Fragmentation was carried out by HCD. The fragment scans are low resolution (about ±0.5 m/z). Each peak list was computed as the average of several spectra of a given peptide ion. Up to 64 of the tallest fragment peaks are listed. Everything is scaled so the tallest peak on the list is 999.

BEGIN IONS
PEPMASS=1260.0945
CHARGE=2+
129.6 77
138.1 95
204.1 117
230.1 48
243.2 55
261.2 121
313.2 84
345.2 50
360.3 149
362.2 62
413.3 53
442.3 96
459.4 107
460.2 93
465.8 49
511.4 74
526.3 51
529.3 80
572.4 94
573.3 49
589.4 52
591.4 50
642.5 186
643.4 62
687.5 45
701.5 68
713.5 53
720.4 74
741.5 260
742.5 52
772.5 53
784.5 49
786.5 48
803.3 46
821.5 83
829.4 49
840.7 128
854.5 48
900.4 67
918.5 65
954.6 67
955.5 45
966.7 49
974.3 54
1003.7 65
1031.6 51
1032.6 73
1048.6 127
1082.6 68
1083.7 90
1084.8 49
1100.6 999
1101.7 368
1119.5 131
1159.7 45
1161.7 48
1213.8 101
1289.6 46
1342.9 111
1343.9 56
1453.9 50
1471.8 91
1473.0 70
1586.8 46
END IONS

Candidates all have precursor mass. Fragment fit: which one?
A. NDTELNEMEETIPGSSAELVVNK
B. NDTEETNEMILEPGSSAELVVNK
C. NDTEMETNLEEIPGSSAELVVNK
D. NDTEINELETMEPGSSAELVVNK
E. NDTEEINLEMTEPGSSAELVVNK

C; NDTEMETNLEEIPGSSAELVVNK.

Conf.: 99%
Peak annotations: 261.2: y(2) +NK, 360.3: y(3) +V, 459.4: y(4) +V, 572.4: y(5) +L, 701.5: y(6) +E, 772.5: y(7) +A, 1003.7: y(10) +GSS, 1100.6: y(11) +P, 1213.8: y(12) +I, 1342.9: y(13) +E, 1471.8: y(14) +E, 230.1: b(2) +ND, 460.2: b(4) +TE, 591.4: b(5) +M, 720.4: b(6) +E, 821.5: b(7) +T, 1048.6: b(9) +NL, 243.2: y(2)-H2O, 1082.6: y(11)-H2O, 1083.7: y(11)-NH3, 1453.9: y(14)-H2O, 313.2: b(3)-H2O, 442.3: b(4)-H2O, 803.3: b(7)-H2O, 918.5: b(8)-NH3, 1031.6: b(9)-NH3, 1289.6: b(11)-NH3, 1084.8: y(11)-NH3 M+1, 1101.7: y(11) M+1, 1343.9: y(13) M+1, 1473.0: y(14) M+1